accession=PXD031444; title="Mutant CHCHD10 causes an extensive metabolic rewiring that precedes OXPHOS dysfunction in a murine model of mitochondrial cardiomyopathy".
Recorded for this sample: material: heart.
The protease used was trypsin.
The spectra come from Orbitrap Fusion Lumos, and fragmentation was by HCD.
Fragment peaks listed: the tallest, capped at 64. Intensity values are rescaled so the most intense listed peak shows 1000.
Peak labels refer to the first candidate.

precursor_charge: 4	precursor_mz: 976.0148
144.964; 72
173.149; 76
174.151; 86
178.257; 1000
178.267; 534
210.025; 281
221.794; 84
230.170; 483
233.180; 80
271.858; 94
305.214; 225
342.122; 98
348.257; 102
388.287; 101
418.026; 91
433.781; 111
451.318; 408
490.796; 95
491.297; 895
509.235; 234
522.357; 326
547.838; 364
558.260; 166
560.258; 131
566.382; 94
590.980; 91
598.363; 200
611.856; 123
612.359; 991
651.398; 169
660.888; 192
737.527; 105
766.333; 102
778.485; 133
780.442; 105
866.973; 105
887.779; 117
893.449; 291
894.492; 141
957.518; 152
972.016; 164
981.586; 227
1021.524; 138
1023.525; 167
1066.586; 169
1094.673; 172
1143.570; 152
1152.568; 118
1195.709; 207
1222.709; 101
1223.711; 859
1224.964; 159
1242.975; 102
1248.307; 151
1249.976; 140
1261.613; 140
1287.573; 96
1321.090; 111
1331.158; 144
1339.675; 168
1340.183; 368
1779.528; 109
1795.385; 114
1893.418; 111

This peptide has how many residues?
A total of 23 residues.

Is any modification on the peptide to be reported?
Yes. Reportable: a TMTpro tag on the N-terminus, a TMTpro tag on K1, a TMTpro tag on K14 and a TMTpro tag on K23.

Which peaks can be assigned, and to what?
y1	451.32
y2	522.36
y3	651.40
y4	780.44
y5	894.49
y6	1023.53
y7	1152.57
y12^2+	1021.52
y18^2+	1339.68
y18^3+	893.45
b2^2+	433.78
b3	981.59
b3^2+	491.30
b4	1094.67
b4^2+	547.84
b5	1223.71
b5^2+	612.36
b6^2+	660.89
y18-17^2+	1331.16
a5	1195.71
internal PPAQD	509.24
intact tag	305.21
y18^2+ 13C	1340.18

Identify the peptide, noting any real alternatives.
[TMTpro]-K[TMTpro]EDLEPPAQDQEAK[TMTpro]EQEENEEAK[TMTpro] (99%)

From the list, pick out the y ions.
y1, y2, y3, y4, y5, y6, y7, y12 and y18.

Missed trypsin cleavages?
The chain stayed uncut after K1 and K14, which makes 2.

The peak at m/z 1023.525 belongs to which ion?
At m/z 1023.525: y6, corresponding to the last 6 residues (ENEEAK), charge 1+.